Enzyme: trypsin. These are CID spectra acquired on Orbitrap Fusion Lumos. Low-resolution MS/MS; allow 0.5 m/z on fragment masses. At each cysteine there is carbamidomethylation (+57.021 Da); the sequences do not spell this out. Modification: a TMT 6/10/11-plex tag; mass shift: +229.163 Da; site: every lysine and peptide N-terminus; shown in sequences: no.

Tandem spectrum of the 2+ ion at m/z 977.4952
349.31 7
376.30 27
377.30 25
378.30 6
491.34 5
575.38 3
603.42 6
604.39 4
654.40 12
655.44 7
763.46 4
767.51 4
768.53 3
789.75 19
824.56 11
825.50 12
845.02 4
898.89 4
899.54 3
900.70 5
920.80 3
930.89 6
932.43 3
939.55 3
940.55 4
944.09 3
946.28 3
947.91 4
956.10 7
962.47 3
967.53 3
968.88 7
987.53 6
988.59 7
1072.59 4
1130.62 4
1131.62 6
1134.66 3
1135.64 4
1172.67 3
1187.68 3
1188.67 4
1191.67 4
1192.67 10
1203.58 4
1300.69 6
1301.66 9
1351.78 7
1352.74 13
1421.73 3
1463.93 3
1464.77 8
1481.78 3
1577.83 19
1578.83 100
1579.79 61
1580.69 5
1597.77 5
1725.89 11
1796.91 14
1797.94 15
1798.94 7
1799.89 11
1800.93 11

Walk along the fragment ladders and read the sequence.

The precursor ion (m/z 977.4952, charge 2+) has a neutral mass of 1952.976 Da.

y-ion ladder, read starting at the C-terminus, from H2O plus a proton (19.018):
y1 376.30: +357.28 = K(+229.16)
y2 491.34: +115.04 = D
y3 654.40: +163.06 = Y
y4 767.51: +113.11 = L/I
y5 824.56: +57.05 = G
y6 987.53: +162.97 = Y
y7 1134.66: +147.13 = F
y8 1191.67: +57.01 = G
y9 1351.78: +160.11 = C(+57.02)
y11 1577.83: +226.05 = possibly E + P, or L/I + L/I (order not shown)
Spacing between the final y ion and MH+: 376.15 = F with the terminal +229.16

b series read N-terminus first; origin at a proton (1.007):
b1 377.30: +376.29 = F with the terminal +229.16
b3 603.42: +226.12 = possibly E + P, or L/I + L/I (order not shown)
b4 763.46: +160.04 = C(+57.02)
b6 967.53: +204.07 = possibly F + G, or G + M(+15.99) (order not shown)
b7 1130.62: +163.09 = Y
b8 1187.68: +57.06 = G
b9 1300.69: +113.01 = L/I
b11 1578.83: +278.14 = possibly D + Y, or F + M, or M + M(+15.99) (order not shown)
What remains between the final b ion and the whole peptide (MH+, less water)? 357.14 = K(+229.16)

Result: F{226.12}CGFYGLYDK, incomplete where a mass is shown. I and L are not distinguished.

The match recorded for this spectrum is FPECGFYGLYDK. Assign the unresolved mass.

- PE: calculated 226.095, observed 226.12
Peptide mass: 1952.975 Da (calculated).

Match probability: 99%
Identified fragments: a1 = 349.31, y1 = 376.30, b1 = 377.30, b1 13C = 378.30, y2 = 491.34, a3 = 575.38, b3 = 603.42, y3 = 654.40, y3 13C = 655.44, b4 = 763.46, y4 = 767.51, y4 13C = 768.53, y11^2+ = 789.75, y5 = 824.56, a6 = 939.55, b6 = 967.53, y6 = 987.53, b7 = 1130.62, y7 = 1134.66, b8 = 1187.68, y8 = 1191.67, b9 = 1300.69, y9 = 1351.78, y11 = 1577.83, b11 = 1578.83, b11 13C = 1579.79